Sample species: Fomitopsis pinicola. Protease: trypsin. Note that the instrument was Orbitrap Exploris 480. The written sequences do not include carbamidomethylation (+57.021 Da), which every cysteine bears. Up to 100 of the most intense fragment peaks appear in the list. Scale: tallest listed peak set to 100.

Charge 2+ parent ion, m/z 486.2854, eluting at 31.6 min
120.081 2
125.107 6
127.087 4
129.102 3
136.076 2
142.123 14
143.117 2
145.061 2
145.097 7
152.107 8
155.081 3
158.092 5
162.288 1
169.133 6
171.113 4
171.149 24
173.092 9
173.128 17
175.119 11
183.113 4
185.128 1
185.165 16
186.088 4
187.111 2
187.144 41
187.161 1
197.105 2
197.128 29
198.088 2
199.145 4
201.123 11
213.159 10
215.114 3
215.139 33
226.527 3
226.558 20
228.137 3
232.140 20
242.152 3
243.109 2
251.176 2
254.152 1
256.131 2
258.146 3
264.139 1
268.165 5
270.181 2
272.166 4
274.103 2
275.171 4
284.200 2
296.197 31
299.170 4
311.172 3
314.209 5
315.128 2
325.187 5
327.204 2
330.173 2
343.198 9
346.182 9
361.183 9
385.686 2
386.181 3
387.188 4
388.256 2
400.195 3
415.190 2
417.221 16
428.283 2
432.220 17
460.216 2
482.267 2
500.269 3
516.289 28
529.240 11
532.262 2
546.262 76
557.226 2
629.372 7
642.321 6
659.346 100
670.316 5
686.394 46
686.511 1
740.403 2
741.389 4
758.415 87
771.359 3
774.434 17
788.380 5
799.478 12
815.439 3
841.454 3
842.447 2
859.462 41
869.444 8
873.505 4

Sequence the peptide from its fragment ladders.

Charge 2+ and m/z 486.2854 put the neutral mass of the precursor at 970.556 Da.

Here is the y series, read from the C-terminus and starting from water plus a proton (19.018):
y1 175.119: +156.101 = R
y2 232.140: +57.021 = G
y? 346.182: +114.042 = a mass that would fit N, or G + G
y? 417.221: +71.039 = A
y? 516.289: +99.068 = V
y? 629.372: +113.083 = L/I
y? 686.394: +57.022 = G
y? 799.478: +113.084 = L/I
Intact peptide (MH+) less the final y ion: 172.09 = a gap that could be A + T

b series, N-terminal end first, starting from the mass of a proton (1.007):
b2 173.092: +172.085 = a gap that could be A + T
b4 343.198: +170.106 = a gap that could be A + V, or G + L/I

These singly charged ions give only part of the sequence: [172.085 Da]LGLVA[114.042 Da]GR. L stands for leucine or isoleucine, which have the same mass.

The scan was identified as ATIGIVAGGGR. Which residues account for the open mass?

172.085: AT, 172.085 by calculation
114.042: GG, 114.043 by calculation
Its calculated mass is 970.556 Da, and the precursor gives 970.556.

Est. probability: 0.99
Ions assigned: y(8) = 686.394; y(6) = 516.289; y(2) = 232.140; y(5) = 417.221; y(9) = 799.478; y(1) = 175.119; b(2) = 173.092; b(4) = 343.198; y(4) = 346.182; y(7) = 629.372; a(2) = 145.097; b(3)-H2O = 268.165; b(4)-H2O = 325.187; y(1)-NH3 = 158.092; internal AGG = 186.088; b(2)-H2O = 155.081; y(2)-NH3 = 215.114; y(5)-NH3 = 400.195; internal GIV = 270.181; internal AGGG = 243.109
Probably mixed in: LTVLNAEGR, charge 2, m/z 486.78; its peaks: b(2) = 215.139; b(3) = 314.209; y(3) = 361.183; y(4) = 432.220; y(5) = 546.262; y(6) = 659.346; y(7) = 758.415; y(8) = 859.462